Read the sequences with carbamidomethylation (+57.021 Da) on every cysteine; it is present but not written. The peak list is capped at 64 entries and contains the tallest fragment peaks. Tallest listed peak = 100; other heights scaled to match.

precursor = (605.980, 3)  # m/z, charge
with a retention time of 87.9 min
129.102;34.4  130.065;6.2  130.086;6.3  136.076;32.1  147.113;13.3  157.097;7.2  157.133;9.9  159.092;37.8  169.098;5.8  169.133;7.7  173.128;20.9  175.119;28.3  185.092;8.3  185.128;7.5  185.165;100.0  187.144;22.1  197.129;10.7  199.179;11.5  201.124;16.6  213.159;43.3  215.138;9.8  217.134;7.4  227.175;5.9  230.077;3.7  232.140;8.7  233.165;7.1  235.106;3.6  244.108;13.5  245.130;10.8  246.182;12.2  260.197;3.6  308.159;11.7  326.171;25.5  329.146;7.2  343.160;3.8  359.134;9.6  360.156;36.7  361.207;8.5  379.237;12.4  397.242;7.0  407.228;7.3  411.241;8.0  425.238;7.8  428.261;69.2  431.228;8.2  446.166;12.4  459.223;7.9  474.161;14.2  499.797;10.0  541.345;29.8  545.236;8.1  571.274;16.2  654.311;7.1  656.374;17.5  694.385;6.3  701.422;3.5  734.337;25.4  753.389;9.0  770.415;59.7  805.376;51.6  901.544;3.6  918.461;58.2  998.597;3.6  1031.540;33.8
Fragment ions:
y1: 175.119
y3: 411.241
y4: 571.274
y5: 734.337
y6: 805.376
y7: 918.461
y8: 1031.540
b2: 213.159
a2: 185.165
internal DGW: 359.134
internal DDGW: 474.161
Y immonium: 136.076
W immonium: 159.092
Best candidate: VLVDDGWILAYCHVR, probability 99%
Monoisotopic mass: 1814.9138 Da
Backbone bonds with an ion: 8 of 14
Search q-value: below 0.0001
Protein: Prolyl endopeptidase-like (PREPL, Q4J6C6)
Position in protein: 496-510
Organism: Homo sapiens
Measured neutral mass: 1814.918 Da
Order not shown by the fragments: V1-L2, V3-W7, H13-V14

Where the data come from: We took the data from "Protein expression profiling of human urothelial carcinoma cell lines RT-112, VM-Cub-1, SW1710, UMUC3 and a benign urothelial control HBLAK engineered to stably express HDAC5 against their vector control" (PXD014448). This sample is of Homo sapiens origin. The sample: strain: SW1710; material: cultured cells; genotype: empty vector control; health: urothelial carcinoma; medium: DMEM GlutaMAX with 10% fetal calf serum. The sample was digested using trypsin. Setup: Q Exactive, HCD.